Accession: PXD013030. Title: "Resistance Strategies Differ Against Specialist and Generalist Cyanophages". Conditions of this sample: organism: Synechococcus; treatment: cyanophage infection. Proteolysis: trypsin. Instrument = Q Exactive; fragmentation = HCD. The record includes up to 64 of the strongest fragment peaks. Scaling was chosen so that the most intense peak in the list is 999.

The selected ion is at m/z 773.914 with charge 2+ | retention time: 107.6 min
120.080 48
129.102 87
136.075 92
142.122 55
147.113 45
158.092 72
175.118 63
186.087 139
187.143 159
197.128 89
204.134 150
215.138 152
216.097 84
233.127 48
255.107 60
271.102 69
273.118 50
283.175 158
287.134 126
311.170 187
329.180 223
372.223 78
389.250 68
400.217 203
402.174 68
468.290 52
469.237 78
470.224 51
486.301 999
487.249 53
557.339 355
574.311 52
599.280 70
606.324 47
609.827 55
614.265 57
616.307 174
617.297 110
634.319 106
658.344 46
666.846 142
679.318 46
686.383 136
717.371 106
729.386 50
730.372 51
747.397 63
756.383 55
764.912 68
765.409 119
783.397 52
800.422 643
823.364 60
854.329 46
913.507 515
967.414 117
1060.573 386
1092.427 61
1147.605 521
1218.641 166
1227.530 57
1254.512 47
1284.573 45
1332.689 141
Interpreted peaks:
- Imm-F, 120.080
- y1-H2O, 129.102
- y1, 147.113
- internal NA-CO, 158.092
- internal NA, 186.087
- a2, 187.143
- b2-H2O, 197.128
- y2, 204.134
- b2, 215.138
- internal TN, 216.097
- internal NAS-H2O, 255.107
- internal NAS, 273.118
- internal PK[Carbamidomethyl], 283.175
- internal TNA, 287.134
- b3-H2O, 311.170
- b3, 329.180
- y3-NH3, 372.223
- y3, 389.250
- b4, 400.217
- y4-H2O, 468.290
- b5-H2O, 469.237
- b5-NH3, 470.224
- y4, 486.301
- b5, 487.249
- y5, 557.339
- y10++, 574.311
- a6, 606.324
- y11++, 609.827
- b6-H2O, 616.307
- b6-NH3, 617.297
- b6, 634.319
- y12++, 666.846
- y6, 686.383
- y13++, 717.371
- b7-H2O, 729.386
- b7-NH3, 730.372
- b7, 747.397
- parent-H2O++, 764.912
- parent-H2O++ isotope, 765.409
- y7-NH3, 783.397
- y7, 800.422
- y8, 913.507
- y9, 1060.573
- y10, 1147.605
- y11, 1218.641
- y12, 1332.689
Interpretation: LTNASFINEAPK[Carbamidomethyl]GK
Match confidence: good, 90%
Chemical formula: C68H111N19O22 | Monoisotopic mass: 1545.8151 Da | Explained intensity: 87% | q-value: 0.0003 | Precursor neutral mass: 1545.813 Da | Residues whose order the peaks leave open: none